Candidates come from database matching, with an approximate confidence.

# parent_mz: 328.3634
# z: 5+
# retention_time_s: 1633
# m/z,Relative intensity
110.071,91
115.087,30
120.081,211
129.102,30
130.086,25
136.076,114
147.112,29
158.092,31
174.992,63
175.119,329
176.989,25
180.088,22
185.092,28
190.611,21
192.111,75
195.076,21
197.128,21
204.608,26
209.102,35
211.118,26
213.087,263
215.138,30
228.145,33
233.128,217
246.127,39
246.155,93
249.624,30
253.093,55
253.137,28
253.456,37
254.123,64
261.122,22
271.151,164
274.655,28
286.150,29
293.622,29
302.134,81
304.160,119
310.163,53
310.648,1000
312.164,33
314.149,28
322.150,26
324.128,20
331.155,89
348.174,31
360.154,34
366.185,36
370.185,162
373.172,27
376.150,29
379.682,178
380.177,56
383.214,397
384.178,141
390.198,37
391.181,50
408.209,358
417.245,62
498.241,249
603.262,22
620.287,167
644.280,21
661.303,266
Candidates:
  NRHPDFLPYDHAR: 0.99
Modifications: none | Calculated monoisotopic mass: 1636.7859 Da | Mass error: -3.2 ppm | Protein match: Receptor-type tyrosine-protein phosphatase-like N (PTPRN, Q16849) | Protein positions: 738-750 | Protein's organism: Homo sapiens | Residues the ladder does not order: N1-R2
Marked peaks: {"H immonium": 110.071, "F immonium": 120.081, "Y immonium": 136.076, "y1-NH3": 158.092, "y1": 175.119, "int. PD-CO": 185.092, "y3(2+)": 192.111, "b3(2+)": 204.608, "int. HA": 209.102, "int. PD": 213.087, "y2-H2O": 228.145, "int. PY-CO": 233.128, "y2": 246.155, "y4(2+)": 249.624, "int. DH": 253.093, "b4(2+)": 253.137, "y6(3+)": 253.456, "b2-NH3": 254.123, "int. PY": 261.122, "b2": 271.151, "b5-NH3(2+)": 302.134, "b5(2+)": 310.648, "y5-H2O(2+)": 322.150, "int. DHA": 324.128, "y5(2+)": 331.155, "int. PDF": 360.154, "y3-NH3": 366.185, "int. PYD": 376.150, "y6(2+)": 379.682, "y3": 383.214, "b6(2+)": 384.178, "b3-H2O": 390.198, "b3-NH3": 391.181, "b3": 408.209, "y4": 498.241, "b5-NH3": 603.262, "b5": 620.287, "y5-NH3": 644.280, "y5": 661.303}

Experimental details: The sample comes from Homo sapiens. Enzyme: trypsin. Fragmentation type: HCD.